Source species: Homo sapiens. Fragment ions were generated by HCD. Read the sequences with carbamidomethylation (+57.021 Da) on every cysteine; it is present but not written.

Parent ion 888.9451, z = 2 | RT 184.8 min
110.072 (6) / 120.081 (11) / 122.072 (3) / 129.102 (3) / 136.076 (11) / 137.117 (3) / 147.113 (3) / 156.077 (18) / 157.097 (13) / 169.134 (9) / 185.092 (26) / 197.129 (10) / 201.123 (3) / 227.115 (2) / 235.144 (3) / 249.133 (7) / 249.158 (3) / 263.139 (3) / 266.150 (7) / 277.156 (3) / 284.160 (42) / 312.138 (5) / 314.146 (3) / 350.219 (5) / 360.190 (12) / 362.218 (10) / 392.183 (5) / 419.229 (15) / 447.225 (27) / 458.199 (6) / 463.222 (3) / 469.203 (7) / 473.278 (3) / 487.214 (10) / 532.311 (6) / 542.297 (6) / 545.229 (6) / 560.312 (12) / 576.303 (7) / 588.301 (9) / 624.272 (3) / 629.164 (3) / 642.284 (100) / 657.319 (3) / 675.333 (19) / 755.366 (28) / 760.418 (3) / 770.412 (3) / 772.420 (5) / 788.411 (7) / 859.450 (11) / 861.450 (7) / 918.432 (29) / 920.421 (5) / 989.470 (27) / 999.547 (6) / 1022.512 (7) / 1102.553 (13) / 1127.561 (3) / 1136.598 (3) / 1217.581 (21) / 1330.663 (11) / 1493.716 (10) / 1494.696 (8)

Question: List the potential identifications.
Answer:
1) SPVYLDLAYLPSGSSAH, 0.99

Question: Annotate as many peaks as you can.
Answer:
642.284,y(7)
284.160,b(3)
918.432,y(9)
755.366,y(8)
989.470,y(10)
447.225,b(4)
185.092,b(2)
1217.581,y(12)
675.333,b(6)
156.077,y(1)
419.229,a(4)
157.097,a(2)
1102.553,y(11)
360.190,PVY internal
560.312,b(5)
859.450,b(8)
1330.663,y(13)
136.076,Y immonium
487.214,PSGSSA internal
197.129,PV internal
1493.716,y(14)
588.301,PVYLD internal
169.134,PV-CO internal
266.150,b(3)-H2O
1022.512,b(9)
788.411,b(7)
458.199,y(5)
110.072,H immonium
545.229,y(6)
532.311,a(5)
542.297,b(5)-H2O
392.183,YLD internal
249.158,YL-CO internal
277.156,YL internal
473.278,PVYL internal
314.146,y(3)
657.319,b(6)-H2O
770.412,b(7)-H2O
624.272,y(7)-H2O
263.139,VY internal
463.222,DLAY internal
235.144,VY-CO internal
227.115,y(2)